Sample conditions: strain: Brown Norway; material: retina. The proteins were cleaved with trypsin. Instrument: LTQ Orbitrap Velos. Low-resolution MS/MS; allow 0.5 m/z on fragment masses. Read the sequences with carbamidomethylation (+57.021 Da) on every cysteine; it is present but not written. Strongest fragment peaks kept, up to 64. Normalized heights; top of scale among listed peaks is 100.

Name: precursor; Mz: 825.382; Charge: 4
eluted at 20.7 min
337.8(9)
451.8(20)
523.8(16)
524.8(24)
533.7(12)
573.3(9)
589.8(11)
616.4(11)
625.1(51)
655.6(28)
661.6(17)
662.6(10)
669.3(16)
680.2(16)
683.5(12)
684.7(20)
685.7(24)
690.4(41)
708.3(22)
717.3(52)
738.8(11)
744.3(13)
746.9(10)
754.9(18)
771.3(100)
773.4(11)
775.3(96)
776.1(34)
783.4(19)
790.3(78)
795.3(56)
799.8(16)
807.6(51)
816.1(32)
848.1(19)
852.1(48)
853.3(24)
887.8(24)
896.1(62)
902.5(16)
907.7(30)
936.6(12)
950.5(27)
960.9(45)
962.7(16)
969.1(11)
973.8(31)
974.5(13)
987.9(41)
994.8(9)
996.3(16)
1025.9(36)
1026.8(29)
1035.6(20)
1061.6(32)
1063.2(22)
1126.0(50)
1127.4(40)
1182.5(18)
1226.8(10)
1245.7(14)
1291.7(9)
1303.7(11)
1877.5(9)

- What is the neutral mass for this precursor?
  3297.499 Da, from (m/z − 1.00728) × 4.

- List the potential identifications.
  SLHLQNNKIEAMESDTFCDTTEHRHER
Certainty: 99%

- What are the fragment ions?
    744.3 y11²⁺
  795.3 y12²⁺
  852.1 y13²⁺
  896.1 y14²⁺
  1025.9 y16²⁺
  684.7 y16³⁺
  1061.6 y17²⁺
  708.3 y17³⁺
  1126.0 y18²⁺
  1182.5 y19²⁺
  1303.7 y21²⁺
  907.7 y22³⁺
  987.9 y24³⁺
  807.6 b7
  524.8 b9²⁺
  589.8 b10²⁺
  625.1 b11²⁺
  690.4 b12²⁺
  754.9 b13²⁺